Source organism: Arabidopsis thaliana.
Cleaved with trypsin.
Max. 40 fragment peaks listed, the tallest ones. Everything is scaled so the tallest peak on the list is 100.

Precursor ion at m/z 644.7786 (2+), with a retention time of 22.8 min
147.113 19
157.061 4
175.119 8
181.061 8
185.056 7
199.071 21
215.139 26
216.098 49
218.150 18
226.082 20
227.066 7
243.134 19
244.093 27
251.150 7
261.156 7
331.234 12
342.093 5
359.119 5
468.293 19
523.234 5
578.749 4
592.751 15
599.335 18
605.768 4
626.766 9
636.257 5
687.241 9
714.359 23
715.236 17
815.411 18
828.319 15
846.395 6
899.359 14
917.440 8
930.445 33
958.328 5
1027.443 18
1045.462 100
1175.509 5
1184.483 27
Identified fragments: 147.113 (y1), 216.098 (a2), 218.150 (y2), 226.082 (b2-H2O), 227.066 (b2-NH3), 244.093 (b2), 251.150 (HL internal), 331.234 (y3), 342.093 (b3-NH3), 359.119 (b3), 468.293 (y4), 523.234 (y9++), 578.749 (y10-H2O++), 599.335 (y5), 636.257 (p-NH3++), 714.359 (y6), 815.411 (y7), 930.445 (y8), 958.328 (b8), 1027.443 (y9-H2O), 1045.462 (y9)
Candidates:
#1 NEDDTDMHLAK (prob. 0.99)
Modifications: none; Molecular formula: C51H81N15O22S; Precursor error: +2.0 ppm; Backbone bonds with an ion: 9 of 10; Neutral mass: 1287.543 Da; Order not shown by the fragments: N1-E2